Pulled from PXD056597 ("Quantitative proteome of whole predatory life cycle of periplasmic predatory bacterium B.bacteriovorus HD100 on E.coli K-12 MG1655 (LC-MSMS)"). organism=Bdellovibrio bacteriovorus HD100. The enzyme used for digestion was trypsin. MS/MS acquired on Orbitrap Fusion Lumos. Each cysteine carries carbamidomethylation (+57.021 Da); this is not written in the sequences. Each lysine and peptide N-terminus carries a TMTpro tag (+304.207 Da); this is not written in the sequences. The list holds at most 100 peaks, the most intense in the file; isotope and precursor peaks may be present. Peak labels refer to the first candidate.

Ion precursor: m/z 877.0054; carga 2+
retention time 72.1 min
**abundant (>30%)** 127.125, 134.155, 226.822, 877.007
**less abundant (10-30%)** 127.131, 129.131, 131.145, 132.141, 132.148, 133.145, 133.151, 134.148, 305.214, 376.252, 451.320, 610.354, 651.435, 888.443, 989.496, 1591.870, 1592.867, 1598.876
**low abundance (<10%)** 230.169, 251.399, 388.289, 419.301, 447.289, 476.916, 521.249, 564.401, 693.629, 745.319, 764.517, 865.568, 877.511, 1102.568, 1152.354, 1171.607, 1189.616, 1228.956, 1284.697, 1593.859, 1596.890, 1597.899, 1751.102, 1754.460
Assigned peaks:
ion	m/z
y1 +K	451.320
y2 +L	564.401
y3 +S	651.435
y4 +L	764.517
y5 +T	865.568
b1 +A	376.252
b2 +A	447.289
b3 +Y	610.354
b5 +YD	888.443
b6 +T	989.496
b7 +L	1102.568
b8 +S	1189.616
b8-H2O	1171.607
b9-H2O	1284.697
a2	419.301
prec²⁺	877.007
tag ion	305.214
reporter ion	127.125
reporter ion	127.131
reporter ion	129.131
reporter ion	131.145
reporter ion	132.141
reporter ion	132.148
reporter ion	133.145
reporter ion	133.151
reporter ion	134.148
reporter ion	134.155
prec²⁺+i	877.511
Proposed peptide: AAYYDTLSLK (confidence 0.99)
Calculated mass: 1751.9955 Da | Intensity explained: 69% | Cleavages seen: 8 of 9 | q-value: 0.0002 | From protein: Amine oxidase, flavin-containing (Bd2540, Q6MK71) | Protein positions: 192-201 | Precursor neutral mass: 1751.996 Da | Stretches of unproven order: Y4-D5